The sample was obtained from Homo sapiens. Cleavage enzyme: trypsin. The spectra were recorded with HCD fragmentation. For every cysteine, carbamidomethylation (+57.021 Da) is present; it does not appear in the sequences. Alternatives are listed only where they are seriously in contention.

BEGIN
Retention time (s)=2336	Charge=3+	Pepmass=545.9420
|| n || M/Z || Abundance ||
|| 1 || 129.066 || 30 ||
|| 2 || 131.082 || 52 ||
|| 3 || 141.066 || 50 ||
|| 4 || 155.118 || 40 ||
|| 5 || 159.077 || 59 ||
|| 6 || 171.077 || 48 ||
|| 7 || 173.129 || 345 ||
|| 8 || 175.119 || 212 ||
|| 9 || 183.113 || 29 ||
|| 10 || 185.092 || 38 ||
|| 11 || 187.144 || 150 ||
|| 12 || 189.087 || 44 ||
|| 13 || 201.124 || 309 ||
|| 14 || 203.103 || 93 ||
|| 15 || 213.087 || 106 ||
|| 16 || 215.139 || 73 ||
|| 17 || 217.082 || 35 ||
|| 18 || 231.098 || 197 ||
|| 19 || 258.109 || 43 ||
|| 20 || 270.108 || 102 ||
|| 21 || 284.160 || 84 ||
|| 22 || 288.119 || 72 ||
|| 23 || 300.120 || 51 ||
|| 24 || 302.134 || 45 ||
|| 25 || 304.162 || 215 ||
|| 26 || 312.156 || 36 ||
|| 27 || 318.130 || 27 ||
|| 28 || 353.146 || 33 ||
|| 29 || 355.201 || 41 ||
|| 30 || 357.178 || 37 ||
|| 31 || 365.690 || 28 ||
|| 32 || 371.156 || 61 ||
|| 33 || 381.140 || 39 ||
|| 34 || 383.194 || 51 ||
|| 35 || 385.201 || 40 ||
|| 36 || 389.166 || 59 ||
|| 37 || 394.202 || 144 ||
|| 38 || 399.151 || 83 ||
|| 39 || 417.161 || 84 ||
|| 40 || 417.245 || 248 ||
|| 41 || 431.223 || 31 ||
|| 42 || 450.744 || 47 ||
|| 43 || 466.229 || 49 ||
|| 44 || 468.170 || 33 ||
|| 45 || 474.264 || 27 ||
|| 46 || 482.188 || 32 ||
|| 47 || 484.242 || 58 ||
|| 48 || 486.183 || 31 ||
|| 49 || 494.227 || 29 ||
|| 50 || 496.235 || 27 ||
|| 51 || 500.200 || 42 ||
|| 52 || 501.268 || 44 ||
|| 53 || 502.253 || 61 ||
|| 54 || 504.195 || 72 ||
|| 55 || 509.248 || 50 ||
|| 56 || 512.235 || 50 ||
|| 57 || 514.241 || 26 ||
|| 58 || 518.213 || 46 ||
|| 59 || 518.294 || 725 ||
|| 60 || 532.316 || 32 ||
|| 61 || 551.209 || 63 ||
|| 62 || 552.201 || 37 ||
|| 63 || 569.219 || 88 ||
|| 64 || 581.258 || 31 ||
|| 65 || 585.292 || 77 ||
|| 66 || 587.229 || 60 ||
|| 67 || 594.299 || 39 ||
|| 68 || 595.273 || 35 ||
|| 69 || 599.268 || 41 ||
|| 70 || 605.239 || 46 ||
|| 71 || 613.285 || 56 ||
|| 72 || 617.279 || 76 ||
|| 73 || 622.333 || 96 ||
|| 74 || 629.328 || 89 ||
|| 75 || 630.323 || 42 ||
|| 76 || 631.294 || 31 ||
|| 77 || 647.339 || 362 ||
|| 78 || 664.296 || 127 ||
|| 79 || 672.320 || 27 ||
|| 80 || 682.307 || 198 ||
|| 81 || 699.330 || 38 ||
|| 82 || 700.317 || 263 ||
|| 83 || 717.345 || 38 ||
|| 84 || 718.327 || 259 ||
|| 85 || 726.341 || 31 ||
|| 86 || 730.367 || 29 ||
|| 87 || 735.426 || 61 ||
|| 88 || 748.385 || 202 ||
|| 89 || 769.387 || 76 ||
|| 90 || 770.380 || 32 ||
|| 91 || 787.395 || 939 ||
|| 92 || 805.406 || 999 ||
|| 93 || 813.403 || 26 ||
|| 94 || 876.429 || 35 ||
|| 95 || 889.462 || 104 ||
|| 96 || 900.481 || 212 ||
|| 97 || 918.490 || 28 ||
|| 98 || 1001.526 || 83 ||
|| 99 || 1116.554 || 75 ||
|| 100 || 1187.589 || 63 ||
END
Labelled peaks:
m/z 175.119: y1 +R
m/z 304.162: y2 +E
m/z 417.245: y3 +L
m/z 518.294: y4 +T
m/z 647.339: y5 +E
m/z 748.385: y6 +T
m/z 805.406: y7 +G
m/z 918.490: y8 +I
m/z 201.124: b2 +IS
m/z 502.253: b5 +TQ(+0.98)A
m/z 617.279: b6 +D
m/z 718.327: b7 +T
m/z 501.268: y4-NH3
m/z 629.328: y5-H2O
m/z 365.690: y6-H2O++
m/z 787.395: y7-H2O
m/z 394.202: y7-H2O++
m/z 900.481: y8-H2O
m/z 450.744: y8-H2O++
m/z 1001.526: y9-H2O
m/z 1116.554: y10-H2O
m/z 1187.589: y11-H2O
m/z 594.299: y11-H2O++
m/z 183.113: b2-H2O
m/z 284.160: b3-H2O
m/z 484.242: b5-H2O
m/z 599.268: b6-H2O
m/z 700.317: b7-H2O
m/z 813.403: b8-H2O
m/z 173.129: a2
m/z 131.082: int. GT-CO
m/z 141.066: int. GT-H2O
m/z 159.077: int. GT
m/z 171.077: int. ST-H2O
m/z 187.144: int. TI-CO
m/z 189.087: int. ST
m/z 203.103: int. TQ(+0.98)-CO
m/z 213.087: int. TQ(+0.98)-H2O
m/z 215.139: int. TI
m/z 217.082: int. DT
m/z 231.098: int. TQ(+0.98)
m/z 270.108: int. ADT-H2O
m/z 288.119: int. ADT
m/z 300.120: int. STQ(+0.98)-H2O
m/z 302.134: int. TQ(+0.98)A
m/z 318.130: int. STQ(+0.98)
m/z 389.166: int. STQ(+0.98)A
m/z 417.161: int. TQ(+0.98)AD
Candidates, best first:
1) ISTQ(+0.98)ADTIGTETLER 99%
Elemental formula: C67H114N18O29; Monoisotopic mass: 1634.7999 Da; Matched intensity: 75%; Bonds covered: 11 of 14; Source protein: Hemoglobin subunit zeta (HBZ, P02008); Position in protein: 18-32; Organism: Homo sapiens; Order not shown by the fragments: I1-S2, T3-A5